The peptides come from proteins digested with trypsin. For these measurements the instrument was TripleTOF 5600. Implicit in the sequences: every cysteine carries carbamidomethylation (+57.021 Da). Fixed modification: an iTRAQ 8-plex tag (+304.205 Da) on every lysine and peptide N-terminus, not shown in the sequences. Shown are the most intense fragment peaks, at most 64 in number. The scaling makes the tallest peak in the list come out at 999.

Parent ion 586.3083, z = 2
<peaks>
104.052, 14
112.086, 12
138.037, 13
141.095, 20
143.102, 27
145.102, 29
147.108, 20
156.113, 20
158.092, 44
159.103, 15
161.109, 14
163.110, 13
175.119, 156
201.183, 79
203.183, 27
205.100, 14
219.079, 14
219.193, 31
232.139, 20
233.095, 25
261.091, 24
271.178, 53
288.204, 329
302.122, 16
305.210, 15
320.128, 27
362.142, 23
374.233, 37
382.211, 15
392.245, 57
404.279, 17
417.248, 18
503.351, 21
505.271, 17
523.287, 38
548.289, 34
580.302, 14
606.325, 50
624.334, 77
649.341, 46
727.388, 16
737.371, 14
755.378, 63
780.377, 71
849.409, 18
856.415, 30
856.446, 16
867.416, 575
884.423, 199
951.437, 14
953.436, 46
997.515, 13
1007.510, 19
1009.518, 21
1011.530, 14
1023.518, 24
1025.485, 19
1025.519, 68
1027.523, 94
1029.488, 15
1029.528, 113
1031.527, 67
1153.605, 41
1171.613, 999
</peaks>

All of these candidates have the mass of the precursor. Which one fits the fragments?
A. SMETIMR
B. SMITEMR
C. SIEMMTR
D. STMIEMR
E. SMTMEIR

It is E, SMTMEIR.

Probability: 0.99
Explained peaks:
| m/z | ion |
|---|---|
| 104.05 | imm(M) |
| 112.09 | imm(R-NH3) |
| 158.09 | y(1)-NH3 |
| 175.12 | y(1) |
| 271.18 | y(2)-NH3 |
| 288.20 | y(2) |
| 362.14 | internal TME |
| 392.25 | b(1) |
| 417.25 | y(3) |
| 505.27 | b(2)-H2O |
| 523.29 | b(2) |
| 548.29 | y(4) |
| 606.33 | b(3)-H2O |
| 624.33 | b(3) |
| 649.34 | y(5) |
| 737.37 | b(4)-H2O |
| 755.38 | b(4) |
| 780.38 | y(6) |
| 884.42 | b(5) |
| 997.52 | b(6) |
| 1171.61 | prec |